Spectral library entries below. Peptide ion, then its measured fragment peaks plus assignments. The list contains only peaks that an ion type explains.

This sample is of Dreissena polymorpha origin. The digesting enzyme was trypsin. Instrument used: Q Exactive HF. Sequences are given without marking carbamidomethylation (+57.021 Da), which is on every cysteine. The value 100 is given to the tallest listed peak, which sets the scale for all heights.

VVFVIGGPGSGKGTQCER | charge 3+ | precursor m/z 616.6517
127.087	14	int. GP-CO
155.081	13	int. GP
171.149	98	a2
175.119	43	y1
199.144	92	b2
219.149	79	int. VF-CO
228.133	8	int. IGG
247.144	61	int. VF
346.212	58	b3
445.285	7	b4
579.773	15	y11-H2O++
588.777	59	y11++
636.786	15	y13-H2O++
645.795	100	y13++
702.337	59	y14++
750.316	66	y6
751.871	16	y15++
825.406	14	y16++
878.414	18	y7
935.436	41	y8
1022.476	18	y9
1079.494	25	y10
1176.541	21	y11
1290.576	40	y13
Estimated probability: 99%